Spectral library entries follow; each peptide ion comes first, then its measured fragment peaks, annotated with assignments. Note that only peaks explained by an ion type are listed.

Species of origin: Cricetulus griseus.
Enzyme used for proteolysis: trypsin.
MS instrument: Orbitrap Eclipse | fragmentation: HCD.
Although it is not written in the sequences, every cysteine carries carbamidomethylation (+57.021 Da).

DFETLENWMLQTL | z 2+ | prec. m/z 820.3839
1. 215.139; 20 [y2-H2O+]
2. 230.113; 13 [internal-QT]
3. 233.148; 83 [y2+]
4. 235.108; 100 [a2+]
5. 242.149; 29 [internal-LQ]
6. 263.102; 47 [b2+]
7. 301.127; 14 [internal-NW]
8. 343.196; 49 [y3-H2O+]
9. 344.187; 12 [y3-NH3+]
10. 361.207; 15 [y3+]
11. 392.147; 22 [b3+]
12. 432.168; 13 [internal-NWM]
13. 475.180; 39 [b4-H2O+]
14. 493.191; 22 [b4+]
15. 588.258; 22 [b5-H2O+]
16. 1035.448; 30 [b8+]
17. 1166.494; 19 [b9+]
Certainty: 99%